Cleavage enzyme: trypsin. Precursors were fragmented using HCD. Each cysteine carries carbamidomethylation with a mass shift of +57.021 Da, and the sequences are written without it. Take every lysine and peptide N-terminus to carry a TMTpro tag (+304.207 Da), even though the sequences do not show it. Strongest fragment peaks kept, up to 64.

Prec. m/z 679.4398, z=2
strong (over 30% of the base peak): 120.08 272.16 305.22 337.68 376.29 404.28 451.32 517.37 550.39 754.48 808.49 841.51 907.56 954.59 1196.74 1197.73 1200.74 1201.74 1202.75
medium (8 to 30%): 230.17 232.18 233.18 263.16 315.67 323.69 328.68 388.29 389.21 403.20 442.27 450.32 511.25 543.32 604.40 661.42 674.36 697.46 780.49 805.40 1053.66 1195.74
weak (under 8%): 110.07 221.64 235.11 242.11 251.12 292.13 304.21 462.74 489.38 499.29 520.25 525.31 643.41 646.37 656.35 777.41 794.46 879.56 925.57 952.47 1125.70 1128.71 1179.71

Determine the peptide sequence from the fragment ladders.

Taking the precursor at m/z 679.4398 with its charge of 2+, we get a neutral mass of 1356.865 Da.

y-ion ladder, read starting at the C-terminus, from H2O plus a proton (19.018):
y1 451.32: +432.30 = K(+304.21)
y2 550.39: +99.07 = V
y3 697.46: +147.07 = F
y4 754.48: +57.02 = G
y5 841.51: +87.03 = S
y6 954.59: +113.08 = L/I
What is left from the last y ion to MH+: 403.28 = V with the terminal +304.21

b series, N-terminal residue first, counted from a proton (1.007):
b1 404.28: +403.27 = V with the terminal +304.21
b2 517.37: +113.09 = L/I
b3 604.40: +87.03 = S
b4 661.42: +57.02 = G
b5 808.49: +147.07 = F
b6 907.56: +99.07 = V
What is left from the last b ion to MH+ less water: 432.30 = K(+304.21)

The matching peptide is VISGFVK; 1356.863 Da is its calculated mass. Note that the steps do not separate L from I.

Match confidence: 99%
Marked peaks:
120.08,immonium F
292.13,internal-SGF
305.22,intact tag
376.29,a1
404.28,b1
451.32,y1
489.38,a2
517.37,b2
550.39,y2
604.40,b3
643.41,b4-H2O
661.42,b4
697.46,y3
754.48,y4
780.49,a5
808.49,b5
841.51,y5
879.56,a6
907.56,b6
954.59,y6